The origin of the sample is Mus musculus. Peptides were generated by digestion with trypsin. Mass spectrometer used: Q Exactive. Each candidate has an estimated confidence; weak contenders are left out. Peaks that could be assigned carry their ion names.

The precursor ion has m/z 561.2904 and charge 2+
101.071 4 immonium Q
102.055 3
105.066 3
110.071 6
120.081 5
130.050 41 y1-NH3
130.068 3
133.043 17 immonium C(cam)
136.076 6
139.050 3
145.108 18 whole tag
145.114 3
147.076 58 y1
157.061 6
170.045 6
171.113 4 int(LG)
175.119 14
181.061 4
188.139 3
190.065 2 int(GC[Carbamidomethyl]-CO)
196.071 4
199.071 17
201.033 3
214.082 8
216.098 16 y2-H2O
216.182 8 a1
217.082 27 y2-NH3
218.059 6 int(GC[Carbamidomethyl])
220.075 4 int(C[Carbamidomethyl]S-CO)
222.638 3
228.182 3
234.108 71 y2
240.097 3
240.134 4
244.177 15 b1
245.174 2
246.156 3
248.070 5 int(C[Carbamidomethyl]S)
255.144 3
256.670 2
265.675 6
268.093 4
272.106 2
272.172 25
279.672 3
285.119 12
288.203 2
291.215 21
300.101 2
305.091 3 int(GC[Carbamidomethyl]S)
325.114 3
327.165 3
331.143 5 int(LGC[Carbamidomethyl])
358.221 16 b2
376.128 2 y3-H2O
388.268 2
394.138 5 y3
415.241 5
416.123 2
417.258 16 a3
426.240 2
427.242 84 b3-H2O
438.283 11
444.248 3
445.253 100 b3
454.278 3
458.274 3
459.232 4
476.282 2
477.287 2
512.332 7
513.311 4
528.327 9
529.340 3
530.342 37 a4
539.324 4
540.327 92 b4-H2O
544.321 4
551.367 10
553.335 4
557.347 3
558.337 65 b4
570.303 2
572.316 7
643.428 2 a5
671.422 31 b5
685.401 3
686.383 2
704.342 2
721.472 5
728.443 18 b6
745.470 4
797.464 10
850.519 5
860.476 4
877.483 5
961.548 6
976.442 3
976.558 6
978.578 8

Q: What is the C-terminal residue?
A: Q, glutamine.

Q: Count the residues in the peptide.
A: The peptide has 9 residues.

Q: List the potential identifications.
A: [iTRAQ4plex]-VNSILGC[Carbamidomethyl]SQ - secure

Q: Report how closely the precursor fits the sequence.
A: Calculated m/z 561.2907 implies an error of -0.5 ppm.

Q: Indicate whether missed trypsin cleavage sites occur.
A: No site was missed.

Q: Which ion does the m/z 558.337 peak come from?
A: m/z 558.337, ion b4, the first 4 residues (VNSI), charge 1+.

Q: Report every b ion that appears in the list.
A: b1, b2, b3, b4, b5 and b6.